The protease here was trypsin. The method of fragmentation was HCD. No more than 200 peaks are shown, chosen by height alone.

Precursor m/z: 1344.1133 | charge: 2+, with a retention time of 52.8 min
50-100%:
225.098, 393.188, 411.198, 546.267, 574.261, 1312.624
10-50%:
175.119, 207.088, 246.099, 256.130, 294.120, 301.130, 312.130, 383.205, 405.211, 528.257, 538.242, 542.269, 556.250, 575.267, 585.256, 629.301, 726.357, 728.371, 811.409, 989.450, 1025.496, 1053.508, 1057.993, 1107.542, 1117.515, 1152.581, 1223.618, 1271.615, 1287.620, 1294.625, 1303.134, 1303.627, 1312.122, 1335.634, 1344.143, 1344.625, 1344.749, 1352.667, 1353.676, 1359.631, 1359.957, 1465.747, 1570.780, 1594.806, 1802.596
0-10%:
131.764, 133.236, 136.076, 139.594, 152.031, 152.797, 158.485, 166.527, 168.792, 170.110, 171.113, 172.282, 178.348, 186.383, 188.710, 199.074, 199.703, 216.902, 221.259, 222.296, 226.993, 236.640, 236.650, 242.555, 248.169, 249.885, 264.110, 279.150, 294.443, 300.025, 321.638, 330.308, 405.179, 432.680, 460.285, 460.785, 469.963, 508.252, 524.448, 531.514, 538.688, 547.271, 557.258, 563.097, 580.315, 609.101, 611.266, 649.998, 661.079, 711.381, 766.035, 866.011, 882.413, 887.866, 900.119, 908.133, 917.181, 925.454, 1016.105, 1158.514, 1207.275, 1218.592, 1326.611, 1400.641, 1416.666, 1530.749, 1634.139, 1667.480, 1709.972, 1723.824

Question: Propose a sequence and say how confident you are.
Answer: HSSVYPTQEELEAVQNM[Oxidation]VSHTER
Probability correct: 0.90

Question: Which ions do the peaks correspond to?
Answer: imm Y at 136.076, int. AV at 171.113, y1 at 175.119, b2-H2O at 207.088, b2 at 225.098, b3-H2O at 294.120, b3 at 312.130, a4 at 383.205, b4-H2O at 393.188, y3 at 405.211, b4 at 411.198, y4 at 542.269, a5 at 546.267, a5 isotope at 547.271, b5-H2O at 556.250, b5-H2O isotope at 557.258, b5 at 574.261, b5 isotope at 575.267, int. PTQEE at 585.256, y5 at 629.301, y6 at 728.371, y7-CH4SO at 811.409, b8-H2O at 882.413, y8-CH4SO at 925.454, y8 at 989.450, y9-CH4SO at 1053.508, y9 at 1117.515, y10-CH4SO at 1152.581, b10 at 1158.514, y11-CH4SO at 1223.618, b11 at 1271.615, y11 at 1287.620, parent-CH4SO++ at 1312.122, parent-CH4SO++ isotope at 1312.624, parent-NH3++ at 1335.634, y12-CH4SO at 1352.667, y12-CH4SO isotope at 1353.676, b12 at 1400.641, y12 at 1416.666, y13-CH4SO at 1465.747, y15-CH4SO at 1723.824

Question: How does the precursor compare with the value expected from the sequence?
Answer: Calculation gives m/z 1344.1219, hence an error of -6.4 ppm.

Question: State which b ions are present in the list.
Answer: b2, b3, b4, b5, b10, b11 and b12.

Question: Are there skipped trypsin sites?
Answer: No site was missed.